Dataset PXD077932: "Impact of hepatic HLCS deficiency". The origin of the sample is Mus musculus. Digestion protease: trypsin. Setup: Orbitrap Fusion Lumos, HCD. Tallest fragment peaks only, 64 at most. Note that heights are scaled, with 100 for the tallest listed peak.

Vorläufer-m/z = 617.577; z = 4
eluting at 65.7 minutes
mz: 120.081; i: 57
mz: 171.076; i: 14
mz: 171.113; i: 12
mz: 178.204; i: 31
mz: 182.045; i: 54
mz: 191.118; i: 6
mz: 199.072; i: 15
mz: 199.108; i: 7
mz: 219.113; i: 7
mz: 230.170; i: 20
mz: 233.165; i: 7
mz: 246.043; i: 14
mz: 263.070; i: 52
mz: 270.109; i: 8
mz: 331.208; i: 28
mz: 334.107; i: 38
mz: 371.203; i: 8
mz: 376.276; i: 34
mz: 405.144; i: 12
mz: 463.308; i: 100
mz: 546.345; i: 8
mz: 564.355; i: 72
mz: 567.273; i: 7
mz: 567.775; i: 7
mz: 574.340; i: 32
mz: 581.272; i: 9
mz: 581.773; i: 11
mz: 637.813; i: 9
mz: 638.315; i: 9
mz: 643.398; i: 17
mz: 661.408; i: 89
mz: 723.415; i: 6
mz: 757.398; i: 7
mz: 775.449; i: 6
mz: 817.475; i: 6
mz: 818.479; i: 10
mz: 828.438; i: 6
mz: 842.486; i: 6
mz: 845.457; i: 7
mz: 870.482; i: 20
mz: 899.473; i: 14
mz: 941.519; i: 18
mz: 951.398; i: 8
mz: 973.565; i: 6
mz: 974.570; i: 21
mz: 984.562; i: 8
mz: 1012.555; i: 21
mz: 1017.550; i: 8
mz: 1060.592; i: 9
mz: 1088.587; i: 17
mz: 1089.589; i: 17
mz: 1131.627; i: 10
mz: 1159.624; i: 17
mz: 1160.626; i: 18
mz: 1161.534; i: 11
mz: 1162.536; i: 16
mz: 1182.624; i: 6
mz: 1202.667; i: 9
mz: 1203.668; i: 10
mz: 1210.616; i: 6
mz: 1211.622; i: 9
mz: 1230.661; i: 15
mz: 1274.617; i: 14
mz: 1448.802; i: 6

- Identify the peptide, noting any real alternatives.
  DM(ox)AAFNERPIIFALSNPTSK(tmt)
Reliability: near certain
Also possible: -

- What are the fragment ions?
  376.276 (y1) | 463.308 (y2) | 564.355 (y3) | 661.408 (y4) | 331.208 (y4++) | 775.449 (y5) | 263.070 (b2) | 334.107 (b3) | 405.144 (b4) | 951.398 (b8) | 1161.534 (b10) | 581.272 (b10++) | 1274.617 (b11) | 637.813 (b11++) | 546.345 (y3-H2O) | 643.398 (y4-H2O) | 845.457 (y6-NH3) | 199.072 (b2-CH4SO) | 270.109 (b3-CH4SO) | 1210.616 (b11-CH4SO) | 171.113 (PT-CO internal) | 191.118 (AF-CO internal) | 199.108 (PT internal) | 219.113 (AF internal) | 120.081 (immonium F) | 230.170 (whole tag) | 581.773 (b10++ iso1) | 638.315 (b11++ iso1) | 1162.536 (b10 iso1) | 1211.622 (b11-CH4SO iso1)

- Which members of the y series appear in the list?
  y1, y2, y3, y4 and y5.

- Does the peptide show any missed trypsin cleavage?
  Count: 0.